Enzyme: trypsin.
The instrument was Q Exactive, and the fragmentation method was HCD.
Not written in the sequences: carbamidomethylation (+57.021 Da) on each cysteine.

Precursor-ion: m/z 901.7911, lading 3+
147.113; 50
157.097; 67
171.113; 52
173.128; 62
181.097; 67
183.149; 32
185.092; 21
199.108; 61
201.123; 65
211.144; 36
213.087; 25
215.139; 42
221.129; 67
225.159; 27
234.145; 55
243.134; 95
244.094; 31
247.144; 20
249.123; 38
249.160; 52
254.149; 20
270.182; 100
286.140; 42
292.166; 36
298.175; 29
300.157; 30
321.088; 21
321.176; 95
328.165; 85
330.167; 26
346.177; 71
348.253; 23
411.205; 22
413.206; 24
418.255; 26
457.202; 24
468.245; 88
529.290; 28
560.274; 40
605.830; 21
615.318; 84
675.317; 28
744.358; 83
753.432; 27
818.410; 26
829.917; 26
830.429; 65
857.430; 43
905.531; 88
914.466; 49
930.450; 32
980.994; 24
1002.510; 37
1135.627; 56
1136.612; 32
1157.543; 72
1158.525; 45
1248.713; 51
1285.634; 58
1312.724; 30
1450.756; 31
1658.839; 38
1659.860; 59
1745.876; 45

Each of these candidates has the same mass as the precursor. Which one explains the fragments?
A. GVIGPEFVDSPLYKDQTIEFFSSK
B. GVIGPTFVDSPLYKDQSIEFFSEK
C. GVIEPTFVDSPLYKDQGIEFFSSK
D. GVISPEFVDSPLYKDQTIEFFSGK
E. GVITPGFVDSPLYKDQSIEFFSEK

Choice C, GVIEPTFVDSPLYKDQGIEFFSSK. Match counts for b and y ions: 12 for A, 3 for B, 15 for C, 3 for D and 3 for E.

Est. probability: 99%
Ion assignments: 147.113 y1, 157.097 b2, 234.145 y2, 270.182 b3, 298.175 int. SPL, 300.157 int. GIE, 321.176 y3, 328.165 int. PTF-18, 346.177 int. PTF, 468.245 y4, 560.274 int. PTFVD, 615.318 y5, 744.358 y6, 829.917 y14^2, 857.430 y7, 914.466 y8, 1157.543 y10, 1285.634 y11, 1658.839 y14, 1745.876 y15